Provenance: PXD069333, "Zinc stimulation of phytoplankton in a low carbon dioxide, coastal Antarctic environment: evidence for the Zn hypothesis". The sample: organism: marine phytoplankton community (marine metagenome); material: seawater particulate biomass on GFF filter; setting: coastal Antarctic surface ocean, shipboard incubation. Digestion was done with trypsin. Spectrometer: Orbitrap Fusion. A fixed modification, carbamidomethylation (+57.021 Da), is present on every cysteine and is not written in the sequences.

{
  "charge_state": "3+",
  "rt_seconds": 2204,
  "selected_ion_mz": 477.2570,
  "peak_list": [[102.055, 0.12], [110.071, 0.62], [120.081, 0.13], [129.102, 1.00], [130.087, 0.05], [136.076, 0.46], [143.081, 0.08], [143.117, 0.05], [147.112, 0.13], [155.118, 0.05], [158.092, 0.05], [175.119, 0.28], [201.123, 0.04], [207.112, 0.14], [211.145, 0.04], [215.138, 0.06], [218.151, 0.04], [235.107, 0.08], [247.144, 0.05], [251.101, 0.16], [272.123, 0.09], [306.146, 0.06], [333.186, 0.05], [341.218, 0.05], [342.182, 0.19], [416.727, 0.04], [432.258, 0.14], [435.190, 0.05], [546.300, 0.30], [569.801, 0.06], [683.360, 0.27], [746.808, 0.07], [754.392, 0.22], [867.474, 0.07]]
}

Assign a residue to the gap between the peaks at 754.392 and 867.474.
The interval measures 113.082 and matches leucine or isoleucine (L/I), residue mass 113.084.

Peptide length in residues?
13 amino acid residues.

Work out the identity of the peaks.
y1 +R (175.12), y3 +SA (333.19), y4 +V (432.26), y5 +N (546.30), y6 +H (683.36), y6^2+ (342.18), y7 +A (754.39), y8 +I (867.47), y11^2+ +AAE (569.80), y1-NH3 (158.09), int AA (143.08), int YA-CO (207.11), int YA (235.11), int AAE (272.12), int YAA (306.15), int YAAE (435.19), immonium E (102.06), immonium H (110.07), immonium Y (136.08)

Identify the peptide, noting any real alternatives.
KYAAEIAHNVSAR
Posterior probability: 0.99

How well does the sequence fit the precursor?
The error is +1.3 ppm, given a calculated m/z of 477.2564.

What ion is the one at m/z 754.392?
At m/z 754.392: y7, corresponding to the last 7 residues (AHNVSAR), charge 1+.

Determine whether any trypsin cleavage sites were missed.
1: after K1.